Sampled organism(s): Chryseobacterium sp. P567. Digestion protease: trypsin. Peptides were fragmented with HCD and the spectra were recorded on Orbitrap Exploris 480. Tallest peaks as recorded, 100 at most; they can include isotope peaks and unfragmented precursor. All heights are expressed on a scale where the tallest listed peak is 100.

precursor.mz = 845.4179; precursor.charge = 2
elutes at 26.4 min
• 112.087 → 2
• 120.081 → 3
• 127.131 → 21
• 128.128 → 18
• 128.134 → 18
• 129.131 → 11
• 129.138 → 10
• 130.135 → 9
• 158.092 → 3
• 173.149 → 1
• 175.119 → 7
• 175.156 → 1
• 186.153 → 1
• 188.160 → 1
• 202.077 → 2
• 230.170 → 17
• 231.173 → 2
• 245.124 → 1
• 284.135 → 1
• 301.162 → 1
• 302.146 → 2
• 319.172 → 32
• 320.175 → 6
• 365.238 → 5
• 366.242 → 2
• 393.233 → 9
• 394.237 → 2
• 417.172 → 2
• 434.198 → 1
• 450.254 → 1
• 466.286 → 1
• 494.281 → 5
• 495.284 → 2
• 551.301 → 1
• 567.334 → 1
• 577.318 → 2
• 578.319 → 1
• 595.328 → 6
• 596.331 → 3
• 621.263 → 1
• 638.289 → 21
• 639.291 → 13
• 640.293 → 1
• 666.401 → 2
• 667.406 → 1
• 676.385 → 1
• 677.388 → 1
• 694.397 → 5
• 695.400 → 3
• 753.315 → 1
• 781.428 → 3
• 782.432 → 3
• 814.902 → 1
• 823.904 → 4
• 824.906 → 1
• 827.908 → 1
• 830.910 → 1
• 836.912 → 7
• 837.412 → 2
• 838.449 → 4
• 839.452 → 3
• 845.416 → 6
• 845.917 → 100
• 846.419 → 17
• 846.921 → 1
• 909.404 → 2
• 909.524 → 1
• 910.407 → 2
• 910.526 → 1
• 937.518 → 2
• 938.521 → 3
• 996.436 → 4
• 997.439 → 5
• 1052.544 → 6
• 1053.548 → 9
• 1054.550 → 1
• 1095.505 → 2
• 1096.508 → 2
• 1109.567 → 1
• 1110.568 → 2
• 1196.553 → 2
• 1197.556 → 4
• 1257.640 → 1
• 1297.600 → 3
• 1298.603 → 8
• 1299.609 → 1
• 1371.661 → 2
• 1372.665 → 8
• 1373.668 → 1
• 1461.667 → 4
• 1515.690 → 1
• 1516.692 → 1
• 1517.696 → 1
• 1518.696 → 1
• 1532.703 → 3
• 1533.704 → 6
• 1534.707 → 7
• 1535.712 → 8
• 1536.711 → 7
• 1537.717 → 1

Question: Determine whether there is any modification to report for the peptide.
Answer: Yes, it has a TMT 6/10/11-plex tag on the N-terminus.

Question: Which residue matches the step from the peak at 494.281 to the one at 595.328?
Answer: They sit 101.047 apart, and that matches threonine (T) (residue mass 101.048).

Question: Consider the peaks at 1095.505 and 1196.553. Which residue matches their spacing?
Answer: The two peaks differ by 101.048; this matches threonine (T), residue mass 101.048.

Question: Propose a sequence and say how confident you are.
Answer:
1) (tmt)-YTTVSGVDGFDGSR (confident)

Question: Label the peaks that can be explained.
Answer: 175.12: y1; 319.17: y3; 434.20: y4; 638.29: y6; 753.32: y7; 909.40: y9; 996.44: y10; 1095.51: y11; 1196.55: y12; 1297.60: y13; 393.23: b1; 494.28: b2; 595.33: b3; 694.40: b4; 781.43: b5; 838.45: b6; 937.52: b7; 1052.54: b8; 1109.57: b9; 1371.66: b11; 158.09: y1-NH3; 245.12: y2-NH3; 301.16: y3-H2O; 302.15: y3-NH3; 417.17: y4-NH3; 621.26: y6-NH3; 577.32: b3-H2O; 676.39: b4-H2O; 365.24: a1; 466.29: a2; 567.33: a3; 666.40: a4; 909.52: a7; 845.42: precursor 2+; 112.09: imm(R-NH3); 120.08: imm(F); 230.17: tag ion; 127.13: reporter ion; 128.13: reporter ion; 128.13: reporter ion; 129.13: reporter ion; 129.14: reporter ion; 130.14: reporter ion; 231.17: tag ion isotope; 320.18: y3 isotope; 366.24: a1 isotope; 394.24: b1 isotope; 495.28: b2 isotope; 578.32: b3-H2O isotope; 596.33: b3 isotope; 639.29: y6 isotope; 640.29: y6 2nd isotope; 667.41: a4 isotope; 677.39: b4-H2O isotope; 695.40: b4 isotope; 782.43: b5 isotope; 839.45: b6 isotope; 910.41: y9 isotope; 910.53: a7 isotope; 938.52: b7 isotope; 997.44: y10 isotope

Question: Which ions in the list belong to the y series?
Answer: y1, y3, y4, y6, y7, y9, y10, y11, y12 and y13.

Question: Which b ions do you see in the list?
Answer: b1, b2, b3, b4, b5, b6, b7, b8, b9 and b11.

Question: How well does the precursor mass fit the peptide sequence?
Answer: Theoretical m/z 845.4177; mass error +0.2 ppm.

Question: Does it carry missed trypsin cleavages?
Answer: Missed sites: 0.